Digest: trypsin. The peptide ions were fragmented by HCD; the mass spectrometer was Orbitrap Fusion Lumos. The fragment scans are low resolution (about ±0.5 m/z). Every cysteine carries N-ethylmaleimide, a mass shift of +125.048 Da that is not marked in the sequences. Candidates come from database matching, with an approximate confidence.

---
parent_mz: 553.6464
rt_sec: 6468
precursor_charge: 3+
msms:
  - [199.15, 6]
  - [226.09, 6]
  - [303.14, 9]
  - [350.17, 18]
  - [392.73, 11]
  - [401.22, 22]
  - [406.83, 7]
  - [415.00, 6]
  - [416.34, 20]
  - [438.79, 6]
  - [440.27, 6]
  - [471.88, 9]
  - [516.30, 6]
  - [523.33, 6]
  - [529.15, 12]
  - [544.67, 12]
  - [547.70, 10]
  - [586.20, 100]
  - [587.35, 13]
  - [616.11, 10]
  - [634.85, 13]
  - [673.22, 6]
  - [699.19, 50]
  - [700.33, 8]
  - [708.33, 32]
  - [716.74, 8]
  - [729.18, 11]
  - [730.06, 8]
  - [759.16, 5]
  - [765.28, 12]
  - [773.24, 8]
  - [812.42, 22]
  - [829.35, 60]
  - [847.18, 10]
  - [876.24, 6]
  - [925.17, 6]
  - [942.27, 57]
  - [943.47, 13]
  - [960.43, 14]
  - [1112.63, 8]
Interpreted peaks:
m/z 586.20: y6+
m/z 942.27: b8-H2O+
m/z 699.19: y7+
m/z 708.33: y13++
m/z 812.42: y8+
m/z 416.34: y4+
m/z 350.17: y7++
m/z 960.43: b8+
m/z 587.35: y6+ M+1
m/z 634.85: y12++
m/z 529.15: y5+
m/z 765.28: y14++
m/z 547.70: p-H2O+++
m/z 847.18: b7+
m/z 303.14: y3+
m/z 700.33: y7+ M+1
m/z 406.83: y8++
m/z 415.00: b7-H2O++
m/z 673.22: b5-H2O+
m/z 226.09: b2-H2O+
Candidates, best first:
1) ENFYHGVLIGILGVK | 0.75
2) ENFYHGVLLGILGVK | 0.20
The sequence fits with Ile and with Leu.